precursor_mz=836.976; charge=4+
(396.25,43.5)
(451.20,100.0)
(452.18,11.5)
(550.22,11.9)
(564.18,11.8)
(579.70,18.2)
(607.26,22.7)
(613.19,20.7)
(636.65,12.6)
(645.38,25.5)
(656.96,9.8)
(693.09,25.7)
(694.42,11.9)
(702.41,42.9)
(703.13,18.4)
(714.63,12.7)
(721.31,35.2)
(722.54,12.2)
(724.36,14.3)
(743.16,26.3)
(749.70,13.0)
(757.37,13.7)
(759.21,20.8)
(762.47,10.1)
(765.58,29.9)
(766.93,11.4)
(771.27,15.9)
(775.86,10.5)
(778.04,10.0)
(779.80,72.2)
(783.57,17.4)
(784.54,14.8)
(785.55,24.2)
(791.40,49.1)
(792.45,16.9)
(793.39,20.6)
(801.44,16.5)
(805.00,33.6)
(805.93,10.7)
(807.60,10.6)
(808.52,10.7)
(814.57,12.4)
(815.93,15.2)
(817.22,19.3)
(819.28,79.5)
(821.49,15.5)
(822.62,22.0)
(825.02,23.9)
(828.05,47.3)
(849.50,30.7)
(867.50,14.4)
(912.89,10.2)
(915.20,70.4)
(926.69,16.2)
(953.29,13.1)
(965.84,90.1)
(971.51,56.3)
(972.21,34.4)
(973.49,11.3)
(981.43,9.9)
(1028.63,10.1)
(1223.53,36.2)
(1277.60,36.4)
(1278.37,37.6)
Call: [+304.2071]-QIEQLLELLTTEILNPDSQAPSGVK[+304.2071] (probable, 90%)
Monoisotopic mass: 3343.8736 Da
Share of listed intensity explained: 36%
Bonds covered: 9 of 24
Assigned peaks: 396.25: y5^2+, 451.20: y1, 452.18: y1 isotope, 550.22: y2, 607.26: y3, 645.38: y10^2+, 694.42: y4, 702.41: y11^2+, 759.21: y12^2+, 791.40: y5, 792.45: y5 isotope, 849.50: b12-H2O^2+, 915.20: b13^2+, 971.51: b14^2+, 973.49: y7-NH3, 981.43: y16^2+, 1028.63: b15^2+ or y17-H2O^2+, 1277.60: b20^2+

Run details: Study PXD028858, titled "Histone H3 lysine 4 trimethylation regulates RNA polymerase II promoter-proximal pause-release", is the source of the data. Biological source: Mus musculus. Recorded for this sample: strain: E14 embryonic stem cells, DPY30-mAID; material: cells; extract: immunoprecipitate; mixed conditions: vehicle (DMSO) 0 h and auxin 8 h; anti-RNA polymerase II and IgG control pull-downs. The protease here was trypsin. Instrument: Orbitrap Fusion Lumos, CID. Fragment m/z values are accurate only to about 0.5.